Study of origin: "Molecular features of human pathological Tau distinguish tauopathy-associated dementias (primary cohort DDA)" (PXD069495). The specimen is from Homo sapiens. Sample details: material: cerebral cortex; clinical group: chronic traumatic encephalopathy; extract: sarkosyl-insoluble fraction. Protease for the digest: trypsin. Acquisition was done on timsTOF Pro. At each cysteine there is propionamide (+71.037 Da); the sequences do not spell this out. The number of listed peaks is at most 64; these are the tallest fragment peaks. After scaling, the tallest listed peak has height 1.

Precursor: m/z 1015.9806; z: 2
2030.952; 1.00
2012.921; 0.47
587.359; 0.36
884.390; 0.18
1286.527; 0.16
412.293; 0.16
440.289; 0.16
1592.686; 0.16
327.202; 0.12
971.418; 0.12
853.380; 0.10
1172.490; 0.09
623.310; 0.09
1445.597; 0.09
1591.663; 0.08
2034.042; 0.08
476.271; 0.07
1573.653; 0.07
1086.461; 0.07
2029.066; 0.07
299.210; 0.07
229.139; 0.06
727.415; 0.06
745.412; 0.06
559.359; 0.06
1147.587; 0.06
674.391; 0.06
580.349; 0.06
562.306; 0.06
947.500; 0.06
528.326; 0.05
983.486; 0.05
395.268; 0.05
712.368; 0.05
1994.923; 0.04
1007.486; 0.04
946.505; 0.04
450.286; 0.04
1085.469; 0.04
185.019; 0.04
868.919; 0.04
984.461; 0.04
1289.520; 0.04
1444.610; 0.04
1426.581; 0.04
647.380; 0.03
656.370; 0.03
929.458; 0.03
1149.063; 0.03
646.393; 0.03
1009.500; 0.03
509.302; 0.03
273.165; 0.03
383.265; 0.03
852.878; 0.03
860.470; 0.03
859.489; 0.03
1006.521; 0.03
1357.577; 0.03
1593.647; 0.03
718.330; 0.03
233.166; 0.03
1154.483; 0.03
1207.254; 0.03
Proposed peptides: {"GGLVLFSANSNSSCM(ox)ELSK": 0.99}
PTMs: oxidation on M15; Theoretical neutral mass: 2029.9449 Da; Matched intensity: 63%; Cleavages seen: 11 of 18
Peaks accounted for:
299.210  a4
327.202  b4
383.265  internal GLVL
412.293  a5
440.289  b5
476.271  y4
559.359  a6
587.359  b6
623.310  y5
646.393  a7
656.370  b7-H2O
674.391  b7
727.415  b8-H2O
745.412  b8
852.878  y15^2+
884.390  y7
929.458  b10-NH3
946.505  b10
971.418  y8
1007.486  prec-NH3^2+
1085.469  y9
1147.587  b12
1154.483  y10-H2O
1172.490  y10
1286.527  y11
1357.577  y12
1426.581  y13-H2O
1444.610  y13
1573.653  y14-H2O
1591.663  y14
2030.952  prec